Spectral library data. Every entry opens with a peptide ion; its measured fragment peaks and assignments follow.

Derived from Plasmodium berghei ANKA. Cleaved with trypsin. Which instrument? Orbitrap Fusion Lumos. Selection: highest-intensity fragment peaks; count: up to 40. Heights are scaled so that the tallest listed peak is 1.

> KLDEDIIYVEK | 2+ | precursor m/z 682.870
120.263	0.09
123.081	0.08
129.102	1.00 y1-H2O+
130.086	0.11 y1-NH3+
136.076	0.23 immonium Y
147.113	0.38 y1+
153.922	0.09
167.280	0.09
178.226	0.40
197.165	0.14
213.609	0.10
217.991	0.09
227.434	0.09
239.096	0.15
240.136	0.11
242.188	0.12 b2+
258.145	0.32 y2-H2O+
276.156	0.24 y2+
279.773	0.11
327.159	0.10
333.833	0.10
349.174	0.10 b6-NH3++
354.627	0.14
355.071	0.19
359.030	0.31
375.223	0.12 y3+
429.091	0.30
473.190	0.24 int. LDED
509.244	0.10
538.290	0.43 y4+
586.271	0.19
652.373	0.11
665.811	0.12
678.858	0.11
714.369	0.24 b6+
827.453	0.19 b7+
990.518	0.24 b8+
1090.590	0.12
1123.557	0.50 y9+
1236.637	0.31 y10+
Chance of being right: 99%

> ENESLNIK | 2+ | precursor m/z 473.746
102.055	0.48 a1+
129.102	0.29 y1-H2O+
130.086	0.20 y1-NH3+
147.113	0.60 y1+
181.061	0.29
199.072	0.22
200.140	0.17 int. LN-CO
209.056	0.35
223.894	0.13
226.083	0.41 b2-H2O+
227.904	0.22
228.135	0.22 int. LN
243.857	0.20
244.093	0.15 b2+
245.915	0.31
260.198	0.47 y2+
263.881	0.19
263.926	0.43
265.878	0.17
265.923	0.21
281.892	0.36
283.889	0.62
315.167	0.17 int. SLN
355.125	0.13 b3-H2O+
357.215	0.19 y3-NH3+
371.244	1.00
374.241	0.66 y3+
379.125	0.20
381.802	0.20
383.805	0.24
407.121	0.34
426.201	0.15
427.773	0.56
438.217	0.16
487.325	0.72 y4+
491.814	0.19
574.358	0.77 y5+
685.393	0.28 y6-H2O+
703.401	0.52 y6+
810.405	0.13
Chance of being right: 99%

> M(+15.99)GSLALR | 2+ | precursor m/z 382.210
84.045	0.12
84.081	0.24
86.096	0.77 immonium L/I
110.071	0.15
120.081	1.00
129.102	0.35
136.076	0.18
147.113	0.15
158.093	0.14 y1-NH3+
175.119	0.52 y1+
178.226	0.31
215.660	0.12
239.058	0.13
268.130	0.17
271.179	0.15 y2-NH3+
277.018	0.15
288.204	0.25 y2+
291.805	0.29
294.183	0.16
295.028	0.21
302.911	0.43
309.815	0.19
311.024	0.64
314.856	0.35
314.891	0.17
318.793	0.48
320.922	0.37
324.859	0.14
330.852	0.20
336.803	0.38
359.242	0.54 y3+
363.824	0.15
370.863	0.14
472.325	0.26 y4+
551.284	0.21
559.359	0.13 y5+
608.349	0.14
616.381	0.24 y6+
626.363	0.72
740.951	0.13
Chance of being right: 99%